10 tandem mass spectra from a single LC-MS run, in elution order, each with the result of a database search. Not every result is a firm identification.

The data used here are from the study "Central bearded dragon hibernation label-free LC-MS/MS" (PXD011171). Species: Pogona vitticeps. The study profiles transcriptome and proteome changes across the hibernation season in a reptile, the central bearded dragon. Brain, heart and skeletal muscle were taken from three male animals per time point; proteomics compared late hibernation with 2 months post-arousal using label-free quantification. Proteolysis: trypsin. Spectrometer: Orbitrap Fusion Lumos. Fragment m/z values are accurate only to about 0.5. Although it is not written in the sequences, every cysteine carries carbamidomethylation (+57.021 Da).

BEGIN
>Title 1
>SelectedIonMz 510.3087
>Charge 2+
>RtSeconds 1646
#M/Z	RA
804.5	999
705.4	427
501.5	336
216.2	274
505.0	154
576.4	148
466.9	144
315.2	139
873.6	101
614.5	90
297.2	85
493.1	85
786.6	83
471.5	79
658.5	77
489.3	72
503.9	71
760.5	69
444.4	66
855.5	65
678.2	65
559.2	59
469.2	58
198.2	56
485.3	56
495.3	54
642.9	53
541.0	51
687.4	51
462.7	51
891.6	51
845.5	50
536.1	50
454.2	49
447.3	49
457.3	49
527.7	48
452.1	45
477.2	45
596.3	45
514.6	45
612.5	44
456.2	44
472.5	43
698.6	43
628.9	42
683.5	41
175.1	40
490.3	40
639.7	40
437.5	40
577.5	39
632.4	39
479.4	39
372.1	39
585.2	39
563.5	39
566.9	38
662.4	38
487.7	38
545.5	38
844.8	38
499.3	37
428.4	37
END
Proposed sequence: SKVESTKLK
Confidence: 0.99
Close rivals: none
Fragment ions: y4 489.3 | y5 576.4 | y6 705.4 | y7 804.5 | y8²⁺ 466.9 | b2 216.2 | b3 315.2 | b4 444.4 | b6 632.4 | b7 760.5 | b8 873.6 | y6-H2O 687.4 | b2-H2O 198.2 | b3-H2O 297.2 | b6-H2O 614.5 | b8-H2O 855.5 | a8 845.5 | parent-H2O²⁺ 501.5 | y5+i 577.5

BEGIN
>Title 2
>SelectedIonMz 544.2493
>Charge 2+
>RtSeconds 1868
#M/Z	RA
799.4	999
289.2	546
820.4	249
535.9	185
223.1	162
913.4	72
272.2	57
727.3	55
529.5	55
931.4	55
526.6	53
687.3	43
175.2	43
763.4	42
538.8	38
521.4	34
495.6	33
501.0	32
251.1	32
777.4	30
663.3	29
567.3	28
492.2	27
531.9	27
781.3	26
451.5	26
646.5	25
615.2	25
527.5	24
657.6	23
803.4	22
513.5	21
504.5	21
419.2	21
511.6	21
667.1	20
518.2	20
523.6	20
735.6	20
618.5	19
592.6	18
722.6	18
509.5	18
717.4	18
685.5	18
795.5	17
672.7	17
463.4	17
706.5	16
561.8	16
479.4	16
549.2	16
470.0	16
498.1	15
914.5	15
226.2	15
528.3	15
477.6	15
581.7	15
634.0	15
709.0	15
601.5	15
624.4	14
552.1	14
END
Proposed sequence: SYGGRYDNR
Confidence: 0.80
Close rivals: something else (prob. 0.20)
Fragment ions: y1 175.2 | y2 289.2 | y4 567.3 | y7²⁺ 419.2 | b2 251.1 | b7 799.4 | b8 913.4 | y2-NH3 272.2 | y6-NH3 763.4 | y7-NH3 820.4 | b7-H2O 781.3 | a2 223.1 | b8+i 914.5

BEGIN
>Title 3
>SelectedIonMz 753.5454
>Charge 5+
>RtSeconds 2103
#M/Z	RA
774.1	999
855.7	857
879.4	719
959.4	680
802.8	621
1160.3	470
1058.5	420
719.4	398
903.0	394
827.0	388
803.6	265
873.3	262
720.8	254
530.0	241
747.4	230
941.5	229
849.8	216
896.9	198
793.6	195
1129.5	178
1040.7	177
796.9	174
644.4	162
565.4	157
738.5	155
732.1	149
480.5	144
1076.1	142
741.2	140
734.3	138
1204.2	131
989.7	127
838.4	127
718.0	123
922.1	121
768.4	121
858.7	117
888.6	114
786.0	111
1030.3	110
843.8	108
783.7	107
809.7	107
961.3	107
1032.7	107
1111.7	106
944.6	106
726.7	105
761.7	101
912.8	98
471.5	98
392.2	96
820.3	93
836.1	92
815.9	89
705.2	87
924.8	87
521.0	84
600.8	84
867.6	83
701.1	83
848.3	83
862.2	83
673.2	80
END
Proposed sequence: SASFHPSSSAVAASASPAATHQKPCCSHGKDHDSGTK
Confidence: 0.90
Close rivals: none
Fragment ions: y4 392.2 | y9 944.6 | y18²⁺ 1040.7 | y19²⁺ 1076.1 | y20²⁺ 1111.7 | y21²⁺ 1160.3 | y21³⁺ 774.1 | y22³⁺ 802.8 | y24³⁺ 855.7 | y25³⁺ 879.4 | y26³⁺ 903.0 | b10 959.4 | b11 1058.5 | b11²⁺ 530.0 | b12 1129.5 | b12²⁺ 565.4 | b13²⁺ 600.8 | y6 or b14²⁺ 644.4

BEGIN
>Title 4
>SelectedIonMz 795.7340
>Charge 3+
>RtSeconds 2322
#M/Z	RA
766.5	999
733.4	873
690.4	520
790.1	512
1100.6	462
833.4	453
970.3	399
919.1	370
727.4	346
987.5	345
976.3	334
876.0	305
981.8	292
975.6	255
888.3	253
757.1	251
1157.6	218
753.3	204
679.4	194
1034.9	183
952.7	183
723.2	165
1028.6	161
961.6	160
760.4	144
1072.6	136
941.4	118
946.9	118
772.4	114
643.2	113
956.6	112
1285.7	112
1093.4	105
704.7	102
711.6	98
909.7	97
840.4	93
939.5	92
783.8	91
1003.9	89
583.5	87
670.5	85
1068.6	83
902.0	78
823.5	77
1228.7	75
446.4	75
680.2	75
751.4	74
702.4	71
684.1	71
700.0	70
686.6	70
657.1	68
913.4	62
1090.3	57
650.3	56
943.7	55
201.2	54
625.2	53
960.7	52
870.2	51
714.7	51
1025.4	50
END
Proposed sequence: no peptide assigned

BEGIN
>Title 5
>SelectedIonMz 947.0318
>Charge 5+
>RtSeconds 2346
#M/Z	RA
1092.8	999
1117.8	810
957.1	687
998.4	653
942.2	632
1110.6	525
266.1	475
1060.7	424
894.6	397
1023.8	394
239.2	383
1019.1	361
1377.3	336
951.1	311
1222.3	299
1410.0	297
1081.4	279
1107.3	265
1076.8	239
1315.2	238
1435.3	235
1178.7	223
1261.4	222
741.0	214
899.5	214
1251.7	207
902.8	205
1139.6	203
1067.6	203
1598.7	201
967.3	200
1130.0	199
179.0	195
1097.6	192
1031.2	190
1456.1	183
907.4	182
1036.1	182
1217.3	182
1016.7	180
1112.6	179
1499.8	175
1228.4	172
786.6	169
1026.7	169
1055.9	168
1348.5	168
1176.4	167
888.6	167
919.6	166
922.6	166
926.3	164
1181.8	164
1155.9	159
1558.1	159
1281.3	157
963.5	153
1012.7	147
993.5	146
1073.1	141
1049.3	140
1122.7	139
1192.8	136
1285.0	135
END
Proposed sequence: unassigned

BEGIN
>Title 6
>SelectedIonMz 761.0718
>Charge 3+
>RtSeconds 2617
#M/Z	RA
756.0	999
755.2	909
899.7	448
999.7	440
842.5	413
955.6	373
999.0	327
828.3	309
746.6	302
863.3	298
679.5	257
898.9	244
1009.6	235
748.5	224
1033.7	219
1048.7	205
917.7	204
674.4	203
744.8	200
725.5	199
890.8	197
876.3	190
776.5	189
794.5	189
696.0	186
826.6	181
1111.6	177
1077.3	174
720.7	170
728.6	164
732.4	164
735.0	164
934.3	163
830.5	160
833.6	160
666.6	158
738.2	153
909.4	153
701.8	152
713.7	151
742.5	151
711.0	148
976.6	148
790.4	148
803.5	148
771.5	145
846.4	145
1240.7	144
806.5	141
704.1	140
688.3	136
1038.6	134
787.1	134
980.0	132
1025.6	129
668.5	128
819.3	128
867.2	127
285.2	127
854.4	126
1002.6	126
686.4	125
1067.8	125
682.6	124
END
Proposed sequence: no confident match

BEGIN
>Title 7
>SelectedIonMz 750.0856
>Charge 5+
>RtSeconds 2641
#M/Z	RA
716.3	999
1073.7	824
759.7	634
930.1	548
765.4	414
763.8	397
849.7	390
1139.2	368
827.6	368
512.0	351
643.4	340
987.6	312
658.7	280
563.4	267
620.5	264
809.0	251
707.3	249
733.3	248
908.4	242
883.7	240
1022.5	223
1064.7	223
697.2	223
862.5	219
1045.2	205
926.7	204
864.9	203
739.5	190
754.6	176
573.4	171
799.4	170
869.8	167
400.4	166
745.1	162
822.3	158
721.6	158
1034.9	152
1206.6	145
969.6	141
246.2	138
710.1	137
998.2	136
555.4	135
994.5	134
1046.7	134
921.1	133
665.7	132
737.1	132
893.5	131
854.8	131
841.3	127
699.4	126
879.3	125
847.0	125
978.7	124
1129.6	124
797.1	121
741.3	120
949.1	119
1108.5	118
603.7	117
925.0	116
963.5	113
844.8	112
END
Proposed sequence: not identified

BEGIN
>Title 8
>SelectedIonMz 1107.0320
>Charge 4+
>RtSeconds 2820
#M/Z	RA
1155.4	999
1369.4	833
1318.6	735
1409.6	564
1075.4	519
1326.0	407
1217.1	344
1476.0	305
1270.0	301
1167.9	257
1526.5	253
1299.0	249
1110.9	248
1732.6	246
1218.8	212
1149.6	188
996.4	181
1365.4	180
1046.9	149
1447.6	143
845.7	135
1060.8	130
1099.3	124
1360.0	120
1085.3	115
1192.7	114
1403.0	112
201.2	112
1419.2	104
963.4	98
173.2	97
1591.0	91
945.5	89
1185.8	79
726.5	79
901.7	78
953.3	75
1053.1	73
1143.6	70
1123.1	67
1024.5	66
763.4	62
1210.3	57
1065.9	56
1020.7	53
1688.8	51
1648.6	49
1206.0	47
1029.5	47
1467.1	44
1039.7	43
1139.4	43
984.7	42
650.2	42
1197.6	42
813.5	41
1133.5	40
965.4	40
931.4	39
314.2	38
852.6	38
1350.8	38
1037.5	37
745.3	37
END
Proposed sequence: unidentified

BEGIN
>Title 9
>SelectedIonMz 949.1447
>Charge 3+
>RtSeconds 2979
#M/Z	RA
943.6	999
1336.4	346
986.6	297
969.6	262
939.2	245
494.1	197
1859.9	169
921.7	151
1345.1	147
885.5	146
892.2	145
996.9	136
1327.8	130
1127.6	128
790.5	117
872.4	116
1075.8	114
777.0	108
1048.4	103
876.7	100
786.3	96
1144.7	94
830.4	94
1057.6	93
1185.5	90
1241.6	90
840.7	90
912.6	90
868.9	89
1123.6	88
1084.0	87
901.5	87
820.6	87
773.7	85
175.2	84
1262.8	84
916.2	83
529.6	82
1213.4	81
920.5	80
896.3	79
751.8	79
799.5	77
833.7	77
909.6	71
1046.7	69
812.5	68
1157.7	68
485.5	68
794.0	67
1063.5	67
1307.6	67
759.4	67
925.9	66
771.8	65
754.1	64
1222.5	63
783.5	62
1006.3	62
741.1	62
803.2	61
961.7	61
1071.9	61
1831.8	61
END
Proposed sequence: no confident match

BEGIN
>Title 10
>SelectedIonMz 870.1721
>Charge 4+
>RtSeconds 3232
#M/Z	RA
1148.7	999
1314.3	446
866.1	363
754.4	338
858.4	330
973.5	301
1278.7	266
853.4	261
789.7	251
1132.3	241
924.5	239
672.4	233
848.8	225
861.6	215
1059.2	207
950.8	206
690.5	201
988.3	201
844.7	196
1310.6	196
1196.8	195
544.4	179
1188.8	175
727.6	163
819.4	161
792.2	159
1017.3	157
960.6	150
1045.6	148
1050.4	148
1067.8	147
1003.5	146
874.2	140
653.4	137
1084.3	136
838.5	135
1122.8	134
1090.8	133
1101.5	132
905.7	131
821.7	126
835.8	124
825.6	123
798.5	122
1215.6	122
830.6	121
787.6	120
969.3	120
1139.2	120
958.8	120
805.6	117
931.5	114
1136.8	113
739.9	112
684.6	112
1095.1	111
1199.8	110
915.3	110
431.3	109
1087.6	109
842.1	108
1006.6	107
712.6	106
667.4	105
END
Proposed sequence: HATRLPSNLDNLSHFSQGGTENQDWQLQQR
Confidence: 0.99
Close rivals: none
Fragment ions: y3 431.3 | y4 544.4 | y5 672.4 | y6 858.4 | y7 973.5 | y8 1101.5 | y9 1215.6 | b19²⁺ 1017.3 | b20²⁺ 1067.8 | b21²⁺ 1132.3 | b24²⁺ 1310.6 | b10-H2O 1087.6 | parent-H2O⁴⁺ 866.1